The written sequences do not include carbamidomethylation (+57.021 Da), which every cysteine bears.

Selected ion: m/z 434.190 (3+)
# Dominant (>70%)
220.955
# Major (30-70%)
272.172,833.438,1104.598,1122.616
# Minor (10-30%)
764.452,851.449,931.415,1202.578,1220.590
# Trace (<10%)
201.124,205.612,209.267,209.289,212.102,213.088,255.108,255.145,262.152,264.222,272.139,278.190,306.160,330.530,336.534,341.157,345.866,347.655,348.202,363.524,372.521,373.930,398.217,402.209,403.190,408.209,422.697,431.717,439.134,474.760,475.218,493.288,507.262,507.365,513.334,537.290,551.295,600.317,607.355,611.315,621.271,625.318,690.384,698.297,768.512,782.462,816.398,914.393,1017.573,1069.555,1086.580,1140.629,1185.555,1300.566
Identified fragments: y(2) (272.172), y(7)++ (431.717), b(2) (272.139), b(3) (439.134), b(6)++ (403.190), y(2)-NH3 (255.145), y(4)-H3PO4 (398.217), y(7)-H3PO4 (764.452), b(2)-NH3 (255.108), b(3)-H3PO4 (341.157), b(5)-H3PO4 (551.295), b(7)-H2O++ (422.697), b(8)-H3PO4 (931.415), precursor (1300.566)
Ranking: {"DRS(+79.97)PIRGS(+79.97)PR": "very high, 99%"}
PTMs: phosphorylation on S3 and phosphorylation on S8
Chemical formula: C46H83N19O21P2
Monoisotopic mass: 1299.5486 Da
Bond coverage: 4 of 9
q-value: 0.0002

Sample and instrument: Sample organism: Homo sapiens. Digestion of the proteins employed trypsin. Instrument of acquisition: Q Exactive HF-X. Fragment m/z values are singly charged equivalents where a charge could be assigned, and as recorded otherwise.